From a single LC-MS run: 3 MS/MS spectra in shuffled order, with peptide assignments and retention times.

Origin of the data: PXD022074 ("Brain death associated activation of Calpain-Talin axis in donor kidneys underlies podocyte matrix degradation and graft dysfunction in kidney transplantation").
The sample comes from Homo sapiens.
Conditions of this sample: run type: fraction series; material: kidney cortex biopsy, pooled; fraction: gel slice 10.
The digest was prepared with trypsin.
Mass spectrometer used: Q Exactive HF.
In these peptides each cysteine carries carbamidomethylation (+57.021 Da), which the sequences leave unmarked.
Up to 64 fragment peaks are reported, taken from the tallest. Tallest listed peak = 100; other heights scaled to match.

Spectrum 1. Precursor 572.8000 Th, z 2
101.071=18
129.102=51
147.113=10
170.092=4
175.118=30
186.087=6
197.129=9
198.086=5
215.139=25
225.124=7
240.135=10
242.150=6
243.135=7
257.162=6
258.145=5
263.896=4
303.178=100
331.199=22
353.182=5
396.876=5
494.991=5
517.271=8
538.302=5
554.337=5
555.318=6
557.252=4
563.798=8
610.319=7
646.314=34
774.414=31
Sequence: ELQKEVDQR (confidence 99%)
Labelled peaks: 101.07 Imm-Q; 175.12 y1; 215.14 a2; 225.12 b2-H2O; 240.14 internal KE-H2O; 242.15 internal LQ; 243.14 b2; 257.16 internal QK; 258.15 internal KE; 303.18 y2; 353.18 b3-H2O; 517.27 y4; 563.80 parent-H2O++; 610.32 b5-H2O; 646.31 y5; 774.41 y6
tR = 22.2 min

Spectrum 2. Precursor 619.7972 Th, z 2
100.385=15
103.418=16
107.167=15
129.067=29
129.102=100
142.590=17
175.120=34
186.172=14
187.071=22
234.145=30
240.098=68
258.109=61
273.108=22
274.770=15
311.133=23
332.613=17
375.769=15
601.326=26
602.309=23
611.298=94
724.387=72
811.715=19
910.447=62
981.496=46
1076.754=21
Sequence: EQAGELGQHNR (confidence 99%)
Labelled peaks: 129.07 internal AG; 175.12 y1; 187.07 internal GE; 240.10 b2-H2O; 258.11 b2; 311.13 b3-H2O; 611.30 y5; 724.39 y6; 910.45 y8; 981.50 y9
tR = 21.0 min

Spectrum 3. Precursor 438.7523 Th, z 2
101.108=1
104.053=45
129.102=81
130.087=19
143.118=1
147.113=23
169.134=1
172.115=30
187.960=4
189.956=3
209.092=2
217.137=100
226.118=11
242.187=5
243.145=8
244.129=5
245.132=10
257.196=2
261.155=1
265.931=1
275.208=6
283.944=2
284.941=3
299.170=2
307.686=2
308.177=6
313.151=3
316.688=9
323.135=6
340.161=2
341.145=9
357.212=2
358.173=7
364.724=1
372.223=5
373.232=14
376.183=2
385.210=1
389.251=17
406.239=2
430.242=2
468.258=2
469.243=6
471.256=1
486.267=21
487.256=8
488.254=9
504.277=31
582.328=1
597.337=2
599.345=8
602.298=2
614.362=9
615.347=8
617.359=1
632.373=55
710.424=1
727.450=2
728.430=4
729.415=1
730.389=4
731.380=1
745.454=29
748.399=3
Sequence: MLKDNKK (confidence 99%)
Labelled peaks: 101.11 Imm-K; 104.05 Imm-M; 129.10 y1-H2O; 130.09 y1-NH3; 147.11 y1; 217.14 a2; 242.19 internal LK; 243.15 internal NK; 244.13 y4-NH3++; 245.13 b2; 257.20 y2-H2O; 275.21 y2; 307.69 y5-H2O++; 308.18 y5-NH3++; 316.69 y5++; 357.21 internal LKD; 358.17 internal KDN; 372.22 y3-NH3; 389.25 y3; 430.24 parent-NH3++; 471.26 internal LKDN; 486.27 y4-H2O; 487.26 y4-NH3; 488.25 b4; 504.28 y4; 602.30 b5; 614.36 y5-H2O; 615.35 y5-NH3; 632.37 y5; 727.45 y6-H2O; 728.43 y6-NH3; 730.39 b6; 745.45 y6
tR = 17.7 min